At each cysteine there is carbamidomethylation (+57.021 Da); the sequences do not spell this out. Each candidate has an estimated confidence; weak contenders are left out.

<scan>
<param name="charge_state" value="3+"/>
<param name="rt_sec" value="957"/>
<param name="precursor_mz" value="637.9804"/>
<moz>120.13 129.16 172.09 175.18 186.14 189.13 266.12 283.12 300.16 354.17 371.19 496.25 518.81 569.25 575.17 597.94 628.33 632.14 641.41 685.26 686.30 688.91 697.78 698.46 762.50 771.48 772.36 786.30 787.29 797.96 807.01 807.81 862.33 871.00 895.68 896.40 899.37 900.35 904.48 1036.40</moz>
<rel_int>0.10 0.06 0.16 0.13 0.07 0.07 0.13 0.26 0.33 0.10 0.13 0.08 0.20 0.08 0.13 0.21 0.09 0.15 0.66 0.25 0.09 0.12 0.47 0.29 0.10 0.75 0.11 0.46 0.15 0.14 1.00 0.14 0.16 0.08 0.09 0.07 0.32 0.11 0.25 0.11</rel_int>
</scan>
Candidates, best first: {"NGQAFLSGTHLTGGGAMHR": "99%"}
Mods: none
Elemental formula: C80H126N28O25S
Monoisotopic mass: 1910.9170 Da
Bond coverage: 12 of 18
Protein match: Ribosomal RNA-processing protein 42 (Rrp42, Q29QQ9)
Measured neutral mass: 1910.919 Da
Residues whose order the peaks leave open: N1-G2, H10-L11, G14-H18
Interpreted peaks: imm F 120.13; b2 172.09; y1 175.18; b4^2+ 186.14; b3-17 283.12; b3 300.16; b4-17 354.17; b4 371.19; y4-18 496.25; y10^2+ 518.81; y11^2+ 569.25; y12^2+ 597.94; y6 628.33; parent-18^3+ 632.14; y13^2+ 641.41; y7 685.26; y7 13C 686.30; y14-18^2+ 688.91; y14^2+ 697.78; y15-18^2+ 762.50; y15^2+ 771.48; y8 786.30; y8 13C 787.29; y16-18^2+ 797.96; y16^2+ 807.01; y17^2+ 871.00; y9 or y18^2+ 899.37; y10 1036.40

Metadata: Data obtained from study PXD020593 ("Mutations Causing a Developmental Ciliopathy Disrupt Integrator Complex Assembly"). Organisms in this study: Drosophila melanogaster and Homo sapiens. Sample details: strain: S2. Protein digestion was performed with trypsin. MS used: Orbitrap Fusion. Low-resolution MS/MS; allow 0.5 m/z on fragment masses.